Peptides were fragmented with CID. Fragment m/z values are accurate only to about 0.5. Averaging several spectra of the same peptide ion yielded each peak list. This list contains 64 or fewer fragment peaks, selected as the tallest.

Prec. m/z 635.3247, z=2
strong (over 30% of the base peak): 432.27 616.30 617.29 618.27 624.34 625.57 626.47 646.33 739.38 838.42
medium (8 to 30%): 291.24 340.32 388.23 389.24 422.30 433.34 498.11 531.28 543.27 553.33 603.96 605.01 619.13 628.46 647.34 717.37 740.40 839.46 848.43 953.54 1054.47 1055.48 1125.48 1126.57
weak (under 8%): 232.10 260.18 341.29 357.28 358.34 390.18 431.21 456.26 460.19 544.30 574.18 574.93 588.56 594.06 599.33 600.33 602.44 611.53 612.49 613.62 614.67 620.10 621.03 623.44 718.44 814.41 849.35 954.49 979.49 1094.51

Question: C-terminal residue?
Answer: Lysine, K.

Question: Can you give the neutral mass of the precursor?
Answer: Using (m/z − 1.00728) × 2, the mass is 1268.635 Da.

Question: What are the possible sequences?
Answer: [iTRAQ4plex]-ATDVDAMMK[iTRAQ4plex], very strong

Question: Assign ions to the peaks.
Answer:
626.47 → parent-H2O++
432.27 → b3+
838.42 → y6+
624.34 → y4+
739.38 → y5+
646.33 → b5+
839.46 → y6+ isotope
1054.47 → y8+
531.28 → b4+
422.30 → y2+
553.33 → y3+
717.37 → b6+
740.40 → y5+ isotope
291.24 → y1+
848.43 → b7+
1055.48 → y8+ isotope
953.54 → y7+
647.34 → b5+ isotope
433.34 → b3+ isotope
979.49 → b8+
849.35 → b7+ isotope
718.44 → b6+ isotope
954.49 → y7+ isotope

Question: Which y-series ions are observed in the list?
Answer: y1, y2, y3, y4, y5, y6, y7 and y8.

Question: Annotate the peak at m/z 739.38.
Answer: The ion at m/z 739.38 is y5+, corresponding to the last 5 residues (DAMMK), charge 1+.

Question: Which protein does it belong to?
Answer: 3-oxoacyl-[acyl-carrier-protein] reductase, chloroplastic (At1g24360, P33207), residues 138 to 146.